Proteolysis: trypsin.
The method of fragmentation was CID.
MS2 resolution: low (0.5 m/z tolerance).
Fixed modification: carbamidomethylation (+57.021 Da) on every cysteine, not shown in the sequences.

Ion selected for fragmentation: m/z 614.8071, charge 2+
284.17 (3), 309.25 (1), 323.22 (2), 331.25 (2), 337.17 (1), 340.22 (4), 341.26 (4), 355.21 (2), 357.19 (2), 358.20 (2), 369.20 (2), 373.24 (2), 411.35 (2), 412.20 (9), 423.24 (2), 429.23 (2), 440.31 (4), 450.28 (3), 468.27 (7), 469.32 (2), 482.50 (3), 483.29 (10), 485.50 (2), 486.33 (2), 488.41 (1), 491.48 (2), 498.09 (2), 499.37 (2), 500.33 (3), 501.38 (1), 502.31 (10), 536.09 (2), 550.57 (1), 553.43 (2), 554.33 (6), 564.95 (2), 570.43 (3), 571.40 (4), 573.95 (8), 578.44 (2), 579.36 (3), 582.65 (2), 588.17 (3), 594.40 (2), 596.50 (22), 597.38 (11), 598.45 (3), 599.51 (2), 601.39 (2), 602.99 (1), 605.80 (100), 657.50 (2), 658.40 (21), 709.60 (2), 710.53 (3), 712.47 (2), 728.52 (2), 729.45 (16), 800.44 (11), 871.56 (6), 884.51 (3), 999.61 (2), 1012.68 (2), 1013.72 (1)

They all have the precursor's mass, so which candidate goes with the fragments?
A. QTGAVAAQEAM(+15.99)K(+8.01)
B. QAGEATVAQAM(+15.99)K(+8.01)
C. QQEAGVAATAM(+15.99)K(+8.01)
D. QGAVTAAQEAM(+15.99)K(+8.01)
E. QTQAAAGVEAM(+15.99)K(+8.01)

(E)
Series b and y, matched ions: 8 for A, 6 for B, 4 for C, 5 for D and 13 for E.

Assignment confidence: 99%
Fragment assignments: y2-H2O 284.17; b3-H2O 340.22; y3-H2O 355.21; y3 373.24; b4-NH3 412.20; b4 429.23; b5-NH3 483.29; b5 500.33; b5+i 501.38; y4 502.31; b6-H2O 553.43; b6-NH3 554.33; b6 571.40; y5 601.39; prec-H2O²⁺ 605.80; y6 658.40; y7-NH3 712.47; y7 729.45; y8 800.44; y9 871.56; y10 999.61